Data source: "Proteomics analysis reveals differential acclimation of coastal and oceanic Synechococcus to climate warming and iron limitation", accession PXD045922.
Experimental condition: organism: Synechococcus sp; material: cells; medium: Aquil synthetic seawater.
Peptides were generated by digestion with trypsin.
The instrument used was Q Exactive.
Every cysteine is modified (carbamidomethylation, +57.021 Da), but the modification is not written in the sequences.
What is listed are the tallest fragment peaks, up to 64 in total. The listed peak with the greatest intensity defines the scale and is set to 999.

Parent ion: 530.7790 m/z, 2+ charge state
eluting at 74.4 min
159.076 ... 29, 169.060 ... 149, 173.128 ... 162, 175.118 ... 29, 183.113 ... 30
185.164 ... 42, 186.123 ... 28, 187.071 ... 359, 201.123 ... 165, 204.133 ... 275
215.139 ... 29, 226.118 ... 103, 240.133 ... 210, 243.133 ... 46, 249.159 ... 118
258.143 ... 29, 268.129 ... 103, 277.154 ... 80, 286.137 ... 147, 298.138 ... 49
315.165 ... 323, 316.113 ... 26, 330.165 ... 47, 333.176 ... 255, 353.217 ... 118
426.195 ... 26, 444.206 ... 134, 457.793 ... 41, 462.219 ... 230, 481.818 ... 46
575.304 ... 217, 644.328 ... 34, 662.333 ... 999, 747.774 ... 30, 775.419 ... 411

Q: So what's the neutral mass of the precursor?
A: (m/z − 1.00728) × 2 = 1059.543 Da.

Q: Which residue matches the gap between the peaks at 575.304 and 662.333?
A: Observed difference: 87.029. Matching residue: serine (S). Residue mass: 87.032.

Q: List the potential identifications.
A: EGVISLEEGK (99%)

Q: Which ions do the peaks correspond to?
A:
ion	m/z
y2 +GK	204.13
y3 +E	333.18
y4 +E	462.22
y5 +L	575.30
y6 +S	662.33
y7 +I	775.42
b2 +EG	187.07
b3 +V	286.14
y2-H2O	186.12
y3-H2O	315.17
y4-H2O	444.21
y6-H2O	644.33
b2-H2O	169.06
b3-H2O	268.13
a2	159.08
a3	258.14
int IS-CO	173.13
int IS-H2O	183.11
int IS	201.12
int LE-CO	215.14
int LE	243.13
int EEG	316.11
int SLE	330.17

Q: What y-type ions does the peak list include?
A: y2, y3, y4, y5, y6 and y7.